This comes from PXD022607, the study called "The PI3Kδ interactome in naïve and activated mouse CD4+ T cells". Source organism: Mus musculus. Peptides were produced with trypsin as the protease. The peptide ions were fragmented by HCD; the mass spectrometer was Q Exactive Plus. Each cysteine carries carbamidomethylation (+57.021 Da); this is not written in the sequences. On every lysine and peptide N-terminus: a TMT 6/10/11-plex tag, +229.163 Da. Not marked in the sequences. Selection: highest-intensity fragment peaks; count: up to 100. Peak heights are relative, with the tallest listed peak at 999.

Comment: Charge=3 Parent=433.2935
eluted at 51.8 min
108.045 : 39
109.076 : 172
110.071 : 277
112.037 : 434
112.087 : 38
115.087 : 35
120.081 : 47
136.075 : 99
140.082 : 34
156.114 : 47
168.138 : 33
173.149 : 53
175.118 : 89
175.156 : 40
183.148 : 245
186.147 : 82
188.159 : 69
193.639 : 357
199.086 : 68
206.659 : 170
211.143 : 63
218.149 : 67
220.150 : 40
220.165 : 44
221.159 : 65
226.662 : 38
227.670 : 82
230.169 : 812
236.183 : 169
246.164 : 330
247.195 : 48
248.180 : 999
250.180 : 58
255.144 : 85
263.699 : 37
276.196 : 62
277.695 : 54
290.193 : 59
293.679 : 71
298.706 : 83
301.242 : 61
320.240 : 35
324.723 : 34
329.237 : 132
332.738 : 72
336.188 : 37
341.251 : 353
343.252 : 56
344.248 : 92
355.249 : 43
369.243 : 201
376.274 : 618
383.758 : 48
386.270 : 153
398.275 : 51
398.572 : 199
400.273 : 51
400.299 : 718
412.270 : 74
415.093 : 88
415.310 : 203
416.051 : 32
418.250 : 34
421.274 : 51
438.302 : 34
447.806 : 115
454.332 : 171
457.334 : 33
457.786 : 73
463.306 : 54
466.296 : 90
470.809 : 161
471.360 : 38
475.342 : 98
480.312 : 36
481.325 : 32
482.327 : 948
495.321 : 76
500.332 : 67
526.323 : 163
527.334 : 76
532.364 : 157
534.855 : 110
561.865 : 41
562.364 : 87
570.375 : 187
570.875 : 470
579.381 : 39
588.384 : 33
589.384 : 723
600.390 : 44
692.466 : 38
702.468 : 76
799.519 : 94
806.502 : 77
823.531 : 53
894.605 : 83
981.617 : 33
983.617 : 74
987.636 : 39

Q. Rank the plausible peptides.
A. RIPIGGVK [secure, 99%]

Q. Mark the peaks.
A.
m/z 482.327: b2-17
m/z 230.169: intact tag
m/z 589.384: y4
m/z 376.274: y1
m/z 193.639: b1(2+)
m/z 532.364: y3
m/z 386.270: b1
m/z 475.342: y2
m/z 799.519: y6
m/z 298.706: b3(2+)
m/z 806.502: b6-17
m/z 702.468: y5
m/z 412.270: b6(2+)
m/z 290.193: b3-17(2+)
m/z 250.180: b2(2+)
m/z 823.531: b6
m/z 383.758: b5(2+)
m/z 355.249: b4(2+)
m/z 579.381: b3-17
m/z 692.466: b4-17
m/z 112.087: imm R-17
m/z 471.360: a2
m/z 457.334: y2-18

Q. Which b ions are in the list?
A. b1, b2, b3, b4, b5 and b6.

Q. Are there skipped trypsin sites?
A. The enzyme failed to cut after R1, giving a count of 1.

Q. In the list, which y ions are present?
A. y1, y2, y3, y4, y5 and y6.

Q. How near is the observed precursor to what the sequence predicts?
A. By calculation the m/z is 433.2955, which means an error of -4.7 ppm.